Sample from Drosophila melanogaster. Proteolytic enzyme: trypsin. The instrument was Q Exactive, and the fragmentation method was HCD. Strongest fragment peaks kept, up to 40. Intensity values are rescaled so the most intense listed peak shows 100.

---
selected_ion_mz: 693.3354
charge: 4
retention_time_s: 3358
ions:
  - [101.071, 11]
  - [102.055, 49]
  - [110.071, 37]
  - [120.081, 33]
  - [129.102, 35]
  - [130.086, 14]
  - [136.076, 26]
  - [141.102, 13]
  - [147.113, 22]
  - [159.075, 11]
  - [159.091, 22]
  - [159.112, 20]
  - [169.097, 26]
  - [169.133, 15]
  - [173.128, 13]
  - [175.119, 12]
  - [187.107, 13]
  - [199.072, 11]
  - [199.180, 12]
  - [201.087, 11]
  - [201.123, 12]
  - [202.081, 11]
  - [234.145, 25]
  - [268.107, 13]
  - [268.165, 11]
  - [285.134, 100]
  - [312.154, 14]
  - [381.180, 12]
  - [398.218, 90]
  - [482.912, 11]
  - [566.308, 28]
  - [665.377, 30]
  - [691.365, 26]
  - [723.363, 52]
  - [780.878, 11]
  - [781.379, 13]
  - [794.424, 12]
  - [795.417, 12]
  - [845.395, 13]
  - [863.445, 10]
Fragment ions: 285.13 b2; 398.22 b3; 723.36 y12²⁺; 102.06 imm(E); 110.07 imm(H); 129.10 y1-H2O; 120.08 imm(F); 665.38 b6; 566.31 b5; 169.10 internal-PA; 691.37 y12-CH4SO²⁺; 234.15 y2; 147.11 y1; 312.15 internal-DPV; 130.09 y1-NH3; 141.10 internal-PA-CO; 781.38 y13²⁺ M+1; 845.40 y14²⁺; 381.18 y3; 794.42 b7; 268.17 internal-PAV; 159.08 internal-SA; 101.07 imm(Q); 201.09 internal-AE; 780.88 y13²⁺; 863.45 b8-H2O
ID: FHIPAVESAEEDPVDKFHQNVM[Oxidation]SK
Match probability: 0.90
Chemical formula: C122H184N32O40S
Precursor error: +2.0 ppm
Share of listed intensity explained: 78%
Cleavages seen: 11 of 23
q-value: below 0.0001
Neutral mass: 2769.312 Da